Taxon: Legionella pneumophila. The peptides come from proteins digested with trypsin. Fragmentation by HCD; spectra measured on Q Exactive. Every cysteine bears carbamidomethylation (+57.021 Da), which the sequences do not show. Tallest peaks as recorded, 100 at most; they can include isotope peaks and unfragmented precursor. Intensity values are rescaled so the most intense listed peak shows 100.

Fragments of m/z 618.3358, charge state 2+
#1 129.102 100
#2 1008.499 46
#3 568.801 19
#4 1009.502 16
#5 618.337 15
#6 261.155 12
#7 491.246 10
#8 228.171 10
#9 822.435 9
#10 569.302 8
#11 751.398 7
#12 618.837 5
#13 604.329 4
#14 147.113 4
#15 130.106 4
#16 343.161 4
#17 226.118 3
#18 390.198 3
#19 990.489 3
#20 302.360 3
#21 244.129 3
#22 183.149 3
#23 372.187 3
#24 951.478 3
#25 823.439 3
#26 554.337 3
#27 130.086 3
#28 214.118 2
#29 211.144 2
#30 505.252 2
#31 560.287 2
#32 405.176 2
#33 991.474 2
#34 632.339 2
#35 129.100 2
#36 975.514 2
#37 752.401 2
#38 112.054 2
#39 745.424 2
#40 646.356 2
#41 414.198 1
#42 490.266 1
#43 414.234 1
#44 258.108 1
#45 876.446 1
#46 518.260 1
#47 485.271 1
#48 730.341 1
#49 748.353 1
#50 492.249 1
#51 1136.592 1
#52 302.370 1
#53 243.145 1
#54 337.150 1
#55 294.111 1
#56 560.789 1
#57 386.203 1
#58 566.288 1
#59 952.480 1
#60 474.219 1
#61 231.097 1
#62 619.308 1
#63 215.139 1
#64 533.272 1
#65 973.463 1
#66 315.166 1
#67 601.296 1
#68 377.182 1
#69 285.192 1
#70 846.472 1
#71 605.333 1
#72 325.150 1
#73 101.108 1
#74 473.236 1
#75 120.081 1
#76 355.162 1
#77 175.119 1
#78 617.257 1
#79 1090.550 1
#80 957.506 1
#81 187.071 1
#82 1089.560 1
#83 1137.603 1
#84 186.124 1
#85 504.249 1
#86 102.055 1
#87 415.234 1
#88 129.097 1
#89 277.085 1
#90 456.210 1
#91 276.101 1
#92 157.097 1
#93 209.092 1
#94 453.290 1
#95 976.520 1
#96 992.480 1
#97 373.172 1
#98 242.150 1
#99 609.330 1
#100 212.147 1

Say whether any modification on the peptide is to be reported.
No.

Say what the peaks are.
147.113 y1 +K; 261.155 y2 +N; 390.198 y3 +E; 491.246 y4 +T; 604.329 y5 +L; 751.398 y6 +F; 822.435 y7 +A; 951.478 y8 +E; 1008.499 y9 +G; 1136.592 y10 +K; 568.801 y10(2+); 228.171 b2 +VK; 285.192 b3 +G; 414.234 b4 +E; 485.271 b5 +A; 632.339 b6 +F; 745.424 b7 +L; 846.472 b8 +T; 975.514 b9 +E; 1089.560 b10 +N; 129.102 y1-18; 130.086 y1-17; 243.145 y2-18; 244.129 y2-17; 372.187 y3-18; 373.172 y3-17; 473.236 y4-18; 474.219 y4-17; 990.489 y9-18; 991.474 y9-17; 560.287 y10-17(2+); 211.144 b2-17; 957.506 b9-18; 609.330 prec-18(2+); 618.337 prec(2+); 186.124 internal KG; 187.071 internal GE; 215.139 internal LT; 231.097 internal TE; 258.108 internal GEA; 315.166 internal KGE; 386.203 internal KGEA; 405.176 internal GEAF; 101.108 K immonium; 102.055 E immonium; 120.081 F immonium; 130.106 y1-18 isotope; 212.147 b2-17 isotope; 415.234 b4 isotope; 492.249 y4 isotope; 560.789 y10-17(2+) isotope; 569.302 y10(2+) isotope; 605.333 y5 isotope; 618.837 prec(2+) isotope; 752.401 y6 isotope; 823.439 y7 isotope; 952.480 y8 isotope; 976.520 b9 isotope; 992.480 y9-17 isotope; 1009.502 y9 isotope; 1137.603 y10 isotope

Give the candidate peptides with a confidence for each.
{"VKGEAFLTENK": "99%"}

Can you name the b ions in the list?
b2, b3, b4, b5, b6, b7, b8, b9 and b10.